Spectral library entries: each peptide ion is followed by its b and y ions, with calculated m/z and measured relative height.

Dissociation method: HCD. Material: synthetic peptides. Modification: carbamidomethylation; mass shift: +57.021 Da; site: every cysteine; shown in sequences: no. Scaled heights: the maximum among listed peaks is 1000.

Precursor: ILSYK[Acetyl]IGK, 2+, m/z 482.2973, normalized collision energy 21
147.1128[10] (y1)
204.1343[30] (y2)
227.1754[380] (b2)
314.2074[30] (b3)
317.2183[20] (y3)
369.2133[10] (y6++)
425.7553[40] (y7++)
487.3239[30] (y4)
647.3763[10] (b5)
650.3872[60] (y5)
737.4192[1000] (y6)
850.5033[160] (y7)

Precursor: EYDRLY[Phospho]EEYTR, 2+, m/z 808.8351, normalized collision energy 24
175.1190[290] (y1)
276.1666[140] (y2)
439.2299[370] (y3)
564.2413[90] (b4)
568.2725[290] (y4)
605.2686[1000] (y8++)
662.7821[320] (y9++)
677.3253[70] (b5)
697.3151[90] (y5)
744.3138[660] (y10++)
940.3448[130] (y6)
1049.3976[140] (b7)
1053.4288[190] (y7)
1178.4402[230] (b8)
1341.5035[140] (b9)
1442.5511[70] (b10)

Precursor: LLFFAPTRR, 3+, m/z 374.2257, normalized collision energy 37
175.1190[1000] (y1)
227.1754[120] (b2)
265.1639[440] (y4++)
300.6824[360] (y5++)
331.2201[20] (y2)
374.2166[350] (y6++)
432.2677[50] (y3)
447.7509[320] (y7++)
504.2929[30] (y8++)
529.3205[270] (y4)
600.3576[160] (y5)
747.4260[80] (y6)

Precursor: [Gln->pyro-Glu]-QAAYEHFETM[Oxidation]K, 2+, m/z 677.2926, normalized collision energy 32
147.1128[690] (y1)
183.0764[50] (b2)
254.1135[70] (b3)
294.1482[370] (y2)
395.1959[460] (y3)
404.6866[450] (y6++)
417.1768[410] (b4)
469.2078[170] (y7++)
524.2385[280] (y4)
530.7222[50] (b9++)
546.2195[40] (b5)
550.7395[280] (y8++)
586.2581[150] (y9++)
671.3069[590] (y5)
683.2784[1000] (b6)
808.3658[640] (y6)
830.3468[400] (b7)
937.4084[320] (y7)
959.3893[680] (b8)
1060.4370[330] (b9)
1100.4717[70] (y8)
1207.4724[80] (b10)

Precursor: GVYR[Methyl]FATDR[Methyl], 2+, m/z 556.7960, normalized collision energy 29
157.0972[50] (b2)
189.1346[1000] (y1)
304.1616[70] (y2)
320.1605[40] (b3)
405.2092[50] (y3)
476.2463[130] (y4)
478.7511[40] (y7++)
490.2773[60] (b4)
623.3148[410] (y5)
637.3456[20] (b5)
708.3828[60] (b6)
809.4304[70] (b7)
924.4574[900] (b8)

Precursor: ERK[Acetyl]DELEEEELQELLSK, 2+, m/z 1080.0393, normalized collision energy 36
147.1128[180] (y1)
234.1448[1000] (y2)
347.2289[440] (y3)
460.3130[120] (y4)
536.2513[410] (b8++)
571.2834[190] (b4)
600.7726[190] (b9++)
665.2939[470] (b10++)
700.3260[190] (b5)
813.4101[390] (b6)
850.3865[180] (b13++)
942.4527[740] (b7)
1071.4952[630] (b8)
1200.5378[690] (b9)
1329.5804[920] (b10)
1442.6646[640] (b11)
1699.7657[220] (b13)

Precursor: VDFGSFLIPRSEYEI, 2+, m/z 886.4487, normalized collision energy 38
132.1019[30] (y1)
215.1026[130] (b2)
362.1711[30] (b3)
419.1925[20] (b4)
506.2245[20] (b5)
653.2930[20] (b6)
766.3770[20] (b7)
796.3835[50] (y6)
893.4363[1000] (y7)
1006.5204[370] (y8)
1119.6045[320] (y9)
1266.6729[180] (y10)
1348.6896[30] (b12)
1353.7048[120] (y11)
1410.7263[140] (y12)
1557.7948[20] (y13)
1672.8217[20] (y14)

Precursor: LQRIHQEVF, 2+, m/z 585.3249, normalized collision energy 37
166.0863[150] (y1)
242.1499[50] (b2)
265.1547[70] (y2)
324.7007[230] (b5++)
388.7299[1000] (b6++)
398.2510[300] (b3)
453.2512[960] (b7++)
502.7854[70] (b8++)
511.3351[130] (b4)
648.3940[890] (b5)
659.3148[20] (y5)
776.4526[120] (b6)
905.4952[180] (b7)
928.4999[40] (y7)
1004.5636[10] (b8)
1056.5585[20] (y8)

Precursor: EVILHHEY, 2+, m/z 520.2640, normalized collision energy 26
182.0812[110] (y1)
229.1183[520] (b2)
311.1237[40] (y2)
342.2024[200] (b3)
349.6665[130] (y5++)
365.2057[20] (b6++)
406.2085[570] (y6++)
429.7271[350] (b7++)
448.1827[350] (y3)
455.2864[30] (b4)
455.7427[150] (y7++)
585.2416[600] (y4)
592.3453[60] (b5)
698.3256[640] (y5)
729.4042[100] (b6)
811.4097[1000] (y6)
858.4468[90] (b7)
910.4781[20] (y7)

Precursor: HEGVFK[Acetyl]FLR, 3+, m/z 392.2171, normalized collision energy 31
175.1190[390] (y1)
218.1394[20] (y3++)
267.1088[390] (b2)
288.2030[320] (y2)
303.1921[20] (y4++)
324.1302[250] (b3)
376.7263[20] (y5++)
423.1987[540] (b4)
435.2714[1000] (y3)
570.2671[180] (b5)
605.3770[490] (y4)
740.3726[40] (b6)
752.4454[70] (y5)

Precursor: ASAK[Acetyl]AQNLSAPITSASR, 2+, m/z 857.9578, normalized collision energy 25
175.1190[30] (y1)
262.1510[70] (y2)
333.1881[80] (y3)
400.2191[260] (b4)
420.2201[130] (y4)
471.2562[190] (b5)
521.2678[200] (y5)
599.3148[120] (b6)
713.3577[130] (b7)
731.4046[990] (y7)
743.4046[110] (y14++)
778.9232[90] (y15++)
802.4418[430] (y8)
826.4418[370] (b8)
889.4738[1000] (y9)
913.4738[100] (b9)
984.5109[190] (b10)
1002.5579[320] (y10)
1116.6007[390] (y11)
1194.6477[50] (b12)
1244.6593[380] (y12)
1295.6954[20] (b13)
1315.6964[420] (y13)
1485.8020[20] (y14)

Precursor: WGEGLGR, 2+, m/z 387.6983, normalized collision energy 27
175.1190[40] (y1)
232.1404[100] (y2)
244.1080[60] (b2)
345.2245[50] (y3)
373.1506[10] (b3)
402.2459[460] (y4)
531.2885[330] (y5)
588.3100[1000] (y6)

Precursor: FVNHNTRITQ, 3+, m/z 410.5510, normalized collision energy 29
147.0764[1000] (y1)
247.1441[60] (b2)
248.1241[50] (y2)
435.2225[300] (b7++)
491.7645[40] (b8++)
492.2545[180] (y8++)
517.3093[40] (y4)
541.7887[170] (y9++)
542.2883[220] (b9++)
618.3569[70] (y5)
732.3999[200] (y6)
869.4588[40] (y7)